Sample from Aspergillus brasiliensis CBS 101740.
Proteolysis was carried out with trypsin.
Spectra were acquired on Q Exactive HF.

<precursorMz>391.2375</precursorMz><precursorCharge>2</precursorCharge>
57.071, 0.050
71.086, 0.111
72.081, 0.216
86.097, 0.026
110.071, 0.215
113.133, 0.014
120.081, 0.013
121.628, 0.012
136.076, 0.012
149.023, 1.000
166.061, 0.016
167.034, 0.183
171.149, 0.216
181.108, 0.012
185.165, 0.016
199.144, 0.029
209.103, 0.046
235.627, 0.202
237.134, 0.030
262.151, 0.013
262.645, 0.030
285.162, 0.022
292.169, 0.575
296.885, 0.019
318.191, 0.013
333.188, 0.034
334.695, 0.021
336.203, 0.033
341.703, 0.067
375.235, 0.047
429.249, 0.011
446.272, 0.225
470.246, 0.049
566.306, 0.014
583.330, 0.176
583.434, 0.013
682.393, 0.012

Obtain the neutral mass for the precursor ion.
It comes to 780.460 Da, via (m/z − 1.00728) × 2.

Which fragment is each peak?
375.235: y3 +SRL, 446.272: y4 +A, 583.330: y5 +H, 292.169: y5^2+, 682.393: y6 +V, 341.703: y6^2+, 199.144: b2 +VV, 336.203: b3 +H, 429.249: y4-NH3, 566.306: y5-NH3, 333.188: y6-NH3^2+, 318.191: b3-H2O, 171.149: a2, 181.108: int. HA-CO, 209.103: int. HA, 237.134: int. VH, 72.081: imm. V, 86.097: imm. L/I, 110.071: imm. H

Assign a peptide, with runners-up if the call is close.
{"VVHASRL": "firm"}